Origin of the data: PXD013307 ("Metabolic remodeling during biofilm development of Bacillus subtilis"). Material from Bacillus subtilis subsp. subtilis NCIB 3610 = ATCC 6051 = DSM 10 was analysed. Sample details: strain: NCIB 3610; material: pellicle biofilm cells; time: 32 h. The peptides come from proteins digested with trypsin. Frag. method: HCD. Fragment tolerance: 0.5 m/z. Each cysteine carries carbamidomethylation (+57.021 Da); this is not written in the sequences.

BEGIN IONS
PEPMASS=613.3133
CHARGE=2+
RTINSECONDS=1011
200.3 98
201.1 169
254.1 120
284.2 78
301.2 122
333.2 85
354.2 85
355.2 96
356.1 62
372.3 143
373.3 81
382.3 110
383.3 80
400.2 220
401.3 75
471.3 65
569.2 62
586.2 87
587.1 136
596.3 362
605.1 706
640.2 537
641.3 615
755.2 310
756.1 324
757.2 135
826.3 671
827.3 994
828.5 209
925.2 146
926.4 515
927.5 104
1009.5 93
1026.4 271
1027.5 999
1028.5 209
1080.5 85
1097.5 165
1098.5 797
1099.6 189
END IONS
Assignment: KATVADGSYSAR (99%)
Elemental formula: C51H84N16O19
Calculated monoisotopic mass: 1224.6099 Da
Mass error: +1.8 ppm
Bonds covered: 7 of 11
Fragment annotation: 333.2 -> y(3), 640.2 -> y(6), 755.2 -> y(7), 826.3 -> y(8), 925.2 -> y(9), 1026.4 -> y(10), 1097.5 -> y(11), 301.2 -> b(3), 400.2 -> b(4), 471.3 -> b(5), 586.2 -> b(6), 284.2 -> b(3)-NH3, 382.3 -> b(4)-H2O, 569.2 -> b(6)-NH3, 372.3 -> a(4), 605.1 -> precursor-NH3++, 401.3 -> b(4) isotope